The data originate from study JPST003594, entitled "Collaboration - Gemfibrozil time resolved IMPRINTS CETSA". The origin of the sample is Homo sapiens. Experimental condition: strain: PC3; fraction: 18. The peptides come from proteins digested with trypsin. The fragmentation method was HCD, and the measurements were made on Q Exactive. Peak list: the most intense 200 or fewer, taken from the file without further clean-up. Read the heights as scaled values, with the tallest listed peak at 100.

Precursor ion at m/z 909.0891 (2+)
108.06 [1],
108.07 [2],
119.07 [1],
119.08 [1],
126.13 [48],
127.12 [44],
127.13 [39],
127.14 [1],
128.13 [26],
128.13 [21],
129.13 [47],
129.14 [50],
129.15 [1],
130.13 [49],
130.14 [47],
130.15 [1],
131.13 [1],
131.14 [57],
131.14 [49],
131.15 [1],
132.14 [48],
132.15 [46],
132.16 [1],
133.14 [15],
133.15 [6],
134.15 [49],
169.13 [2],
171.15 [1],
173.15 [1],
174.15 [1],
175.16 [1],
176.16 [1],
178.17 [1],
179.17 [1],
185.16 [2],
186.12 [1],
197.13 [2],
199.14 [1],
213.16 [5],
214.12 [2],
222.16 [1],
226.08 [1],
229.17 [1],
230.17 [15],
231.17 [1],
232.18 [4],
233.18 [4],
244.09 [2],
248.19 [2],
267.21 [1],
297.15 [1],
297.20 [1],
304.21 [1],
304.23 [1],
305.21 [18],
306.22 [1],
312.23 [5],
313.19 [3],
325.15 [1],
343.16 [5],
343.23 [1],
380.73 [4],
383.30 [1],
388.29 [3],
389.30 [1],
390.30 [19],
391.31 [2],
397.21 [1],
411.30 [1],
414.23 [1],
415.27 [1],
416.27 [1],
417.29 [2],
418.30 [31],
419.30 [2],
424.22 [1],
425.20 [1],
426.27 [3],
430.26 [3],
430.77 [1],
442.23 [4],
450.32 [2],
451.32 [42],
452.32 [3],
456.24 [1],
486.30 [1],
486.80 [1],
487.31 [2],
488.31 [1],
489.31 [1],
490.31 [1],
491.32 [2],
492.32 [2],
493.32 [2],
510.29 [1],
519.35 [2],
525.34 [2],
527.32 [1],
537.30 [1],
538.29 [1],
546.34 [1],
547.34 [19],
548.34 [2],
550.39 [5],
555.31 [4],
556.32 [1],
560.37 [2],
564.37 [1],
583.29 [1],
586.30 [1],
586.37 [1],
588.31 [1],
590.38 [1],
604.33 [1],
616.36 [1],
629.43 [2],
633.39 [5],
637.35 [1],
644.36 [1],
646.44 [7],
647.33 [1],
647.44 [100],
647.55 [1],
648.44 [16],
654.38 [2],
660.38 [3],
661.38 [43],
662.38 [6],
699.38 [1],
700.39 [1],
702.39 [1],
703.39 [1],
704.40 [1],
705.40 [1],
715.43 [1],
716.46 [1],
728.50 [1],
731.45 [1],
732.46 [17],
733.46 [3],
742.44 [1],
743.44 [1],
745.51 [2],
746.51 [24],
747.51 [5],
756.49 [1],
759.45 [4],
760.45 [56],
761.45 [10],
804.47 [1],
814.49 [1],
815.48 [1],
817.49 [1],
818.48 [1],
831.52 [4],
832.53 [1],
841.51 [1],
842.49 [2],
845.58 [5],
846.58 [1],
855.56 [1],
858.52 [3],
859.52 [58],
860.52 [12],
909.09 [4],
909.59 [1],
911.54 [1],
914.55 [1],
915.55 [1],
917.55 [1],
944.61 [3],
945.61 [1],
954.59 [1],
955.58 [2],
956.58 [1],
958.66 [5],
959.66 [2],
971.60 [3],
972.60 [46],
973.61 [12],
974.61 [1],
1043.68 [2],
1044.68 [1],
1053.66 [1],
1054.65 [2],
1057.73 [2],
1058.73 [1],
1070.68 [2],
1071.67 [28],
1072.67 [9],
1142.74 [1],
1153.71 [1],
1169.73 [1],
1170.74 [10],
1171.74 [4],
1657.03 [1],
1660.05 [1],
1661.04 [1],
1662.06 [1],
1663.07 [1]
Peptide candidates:
1. [TMTpro]-IENVVLVVPVK[TMTpro] - 99%
Formula: C73[13C]14H151N15[15N]4O21
Precursor mass error: -2.6 ppm
Intensity explained: 90%
Bonds covered: 10 of 10
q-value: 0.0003
Protein match: Xaa-Pro aminopeptidase 1 (XPNPEP1, Q9NQW7)
Location: 536-546
Organism: Homo sapiens
Precursor neutral mass: 1816.164 Da
Explained peaks:
| m/z | ion |
|---|---|
| 451.32 | y1 |
| 550.39 | y2 |
| 647.44 | y3 |
| 746.51 | y4 |
| 845.58 | y5 |
| 958.66 | y6 |
| 1057.73 | y7 |
| 418.30 | b1 |
| 547.34 | b2 |
| 661.38 | b3 |
| 760.45 | b4 |
| 859.52 | b5 |
| 972.60 | b6 |
| 1071.67 | b7 |
| 1170.74 | b8 |
| 629.43 | y3-H2O |
| 728.50 | y4-H2O |
| 644.36 | b3-NH3 |
| 742.44 | b4-H2O |
| 841.51 | b5-H2O |
| 842.49 | b5-NH3 |
| 954.59 | b6-H2O |
| 955.58 | b6-NH3 |
| 1053.66 | b7-H2O |
| 1054.65 | b7-NH3 |
| 1153.71 | b8-NH3 |
| 390.30 | a1 |
| 519.35 | a2 |
| 633.39 | a3 |
| 732.46 | a4 |
| 831.52 | a5 |
| 944.61 | a6 |
| 1043.68 | a7 |
| 1142.74 | a8 |
| 909.09 | precursor++ |
| 169.13 | int VP-CO |
| 171.15 | int VV-CO |
| 185.16 | int VL-CO |
| 186.12 | int NV-CO |
| 197.13 | int VP |
| 199.14 | int VV |
| 213.16 | int VL |
| 214.12 | int NV |
| 226.08 | int EN-H2O |
| 244.09 | int EN |
| 312.23 | int VVL |
| 313.19 | int NVV |
| 325.15 | int ENV-H2O |
| 343.16 | int ENV |
| 411.30 | int VVLV |
| 426.27 | int NVVL |
| 442.23 | int ENVV |
| 305.21 | tag ion |
| 126.13 | reporter ion |
| 127.12 | reporter ion |
| 127.13 | reporter ion |
| 128.13 | reporter ion |
| 128.13 | reporter ion |
| 129.13 | reporter ion |
| 129.14 | reporter ion |
| 130.13 | reporter ion |
| 130.14 | reporter ion |
| 131.14 | reporter ion |
| 131.14 | reporter ion |
| 132.14 | reporter ion |
| 132.15 | reporter ion |
| 133.14 | reporter ion |
| 133.15 | reporter ion |
| 134.15 | reporter ion |
| 306.22 | tag ion M+1 |
| 391.31 | a1 M+1 |
| 419.30 | b1 M+1 |
| 452.32 | y1 M+1 |
| 548.34 | b2 M+1 |
| 648.44 | y3 M+1 |
| 662.38 | b3 M+1 |
| 733.46 | a4 M+1 |
| 743.44 | b4-H2O M+1 |
| 747.51 | y4 M+1 |
| 761.45 | b4 M+1 |
| 832.53 | a5 M+1 |
| 846.58 | y5 M+1 |
| 860.52 | b5 M+1 |
| 909.59 | precursor++ M+1 |
| 945.61 | a6 M+1 |
| 956.58 | b6-NH3 M+1 |
| 959.66 | y6 M+1 |
| 973.61 | b6 M+1 |
| 974.61 | b6 M+2 |
| 1044.68 | a7 M+1 |
| 1058.73 | y7 M+1 |
| 1072.67 | b7 M+1 |
| 1171.74 | b8 M+1 |